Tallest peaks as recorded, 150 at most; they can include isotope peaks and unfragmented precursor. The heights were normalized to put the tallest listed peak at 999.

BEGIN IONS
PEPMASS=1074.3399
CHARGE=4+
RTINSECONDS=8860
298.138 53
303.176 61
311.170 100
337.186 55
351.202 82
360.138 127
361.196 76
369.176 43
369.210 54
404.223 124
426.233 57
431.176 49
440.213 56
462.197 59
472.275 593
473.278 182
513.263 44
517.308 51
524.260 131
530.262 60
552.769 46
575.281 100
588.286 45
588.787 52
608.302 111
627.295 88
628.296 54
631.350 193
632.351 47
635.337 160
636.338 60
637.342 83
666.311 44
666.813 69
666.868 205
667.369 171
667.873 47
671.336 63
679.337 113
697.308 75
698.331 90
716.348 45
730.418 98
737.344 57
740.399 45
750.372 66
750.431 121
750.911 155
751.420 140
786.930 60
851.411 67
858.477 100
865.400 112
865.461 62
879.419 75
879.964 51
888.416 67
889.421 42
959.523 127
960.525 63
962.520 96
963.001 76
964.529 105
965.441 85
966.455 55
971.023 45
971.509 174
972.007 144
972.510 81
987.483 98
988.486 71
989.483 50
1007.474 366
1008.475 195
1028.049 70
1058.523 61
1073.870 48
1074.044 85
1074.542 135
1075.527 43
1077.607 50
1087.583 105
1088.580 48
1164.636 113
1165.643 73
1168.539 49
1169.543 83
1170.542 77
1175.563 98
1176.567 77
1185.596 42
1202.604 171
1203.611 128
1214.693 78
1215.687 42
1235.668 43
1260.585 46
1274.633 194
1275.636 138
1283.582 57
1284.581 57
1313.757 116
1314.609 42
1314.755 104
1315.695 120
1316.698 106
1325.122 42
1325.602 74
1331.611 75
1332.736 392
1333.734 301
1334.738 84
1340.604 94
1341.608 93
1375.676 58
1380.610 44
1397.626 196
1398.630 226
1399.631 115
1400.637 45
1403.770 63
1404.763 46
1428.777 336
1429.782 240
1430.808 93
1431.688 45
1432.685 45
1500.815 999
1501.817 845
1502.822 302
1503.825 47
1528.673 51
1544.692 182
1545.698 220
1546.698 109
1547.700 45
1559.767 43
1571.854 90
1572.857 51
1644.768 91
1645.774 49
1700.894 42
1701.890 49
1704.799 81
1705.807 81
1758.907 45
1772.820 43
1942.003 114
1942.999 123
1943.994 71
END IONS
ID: LVYRPNLTGTVVDPASGLSLVSLPSPTMLLDQTQVNLTQR [highly likely, 90%]
Modified residues: none | Theoretical neutral mass: 4293.3043 Da | Mass error: +6.1 ppm | Share of listed intensity explained: 21% | Cleavages seen: 16 of 39 | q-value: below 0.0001 | Organism: Sparus aurata | Measured neutral mass: 4293.330 Da
Ion assignments:
- 303.176: y2
- 404.223: y3
- 426.233: int PNLT
- 513.263: int PASGLS
- 517.308: y4
- 631.350: y5
- 632.351: y5+i
- 730.418: y6
- 858.477: y7
- 959.523: y8
- 960.525: y8+i
- 971.023: b19^2
- 971.509: y17^2
- 972.007: y17^2+i
- 972.510: y17^2+2i
- 1028.049: y18^2
- 1087.583: y9
- 1088.580: y9+i
- 1202.604: y10
- 1203.611: y10+i
- 1214.693: b11
- 1215.687: b11+i
- 1313.757: b12
- 1314.755: b12+i
- 1315.695: y11
- 1316.698: y11+i
- 1428.777: b13
- 1429.782: b13+i
- 1942.003: y17
- 1942.999: y17+i
- 1943.994: y17+2i

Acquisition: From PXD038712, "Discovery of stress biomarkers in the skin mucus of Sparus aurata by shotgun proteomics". Species of origin: Sparus aurata. The sample: material: skin mucus; treatment: hypoxia. The protein sample was treated with trypsin for digestion. The instrument used was Q Exactive.